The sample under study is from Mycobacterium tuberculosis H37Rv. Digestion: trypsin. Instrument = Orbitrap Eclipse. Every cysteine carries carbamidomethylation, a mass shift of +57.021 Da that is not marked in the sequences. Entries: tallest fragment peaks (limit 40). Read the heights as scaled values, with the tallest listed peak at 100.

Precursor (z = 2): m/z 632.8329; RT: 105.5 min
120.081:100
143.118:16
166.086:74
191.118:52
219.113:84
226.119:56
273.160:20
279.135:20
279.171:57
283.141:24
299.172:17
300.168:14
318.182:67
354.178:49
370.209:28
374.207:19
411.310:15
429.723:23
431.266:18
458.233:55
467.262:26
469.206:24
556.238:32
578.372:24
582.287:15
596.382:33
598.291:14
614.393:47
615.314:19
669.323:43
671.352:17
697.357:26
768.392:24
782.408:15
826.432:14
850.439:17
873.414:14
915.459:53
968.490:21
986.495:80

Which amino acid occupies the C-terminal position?
Phenylalanine (F)

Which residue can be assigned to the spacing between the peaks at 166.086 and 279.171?
Gap: 113.085 | Match: leucine or isoleucine (L/I) | Residue mass: 113.084

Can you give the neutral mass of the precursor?
The value is 1263.651 Da, the product of (m/z − 1.00728) and 2.

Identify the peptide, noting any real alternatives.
{"FAVLSDPQGAIF": "99%"}

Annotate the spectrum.
120.08: Imm-F
166.09: y1
191.12: a2
219.11: b2
226.12: int(PQ)
279.17: y2
283.14: int(PQG)
300.17: b3-H2O
318.18: b3
354.18: int(PQGA)
370.21: int(QGAI)
431.27: b4
467.26: int(PQGAI)
615.31: b6-H2O
915.46: b9
968.49: b10-H2O
986.50: b10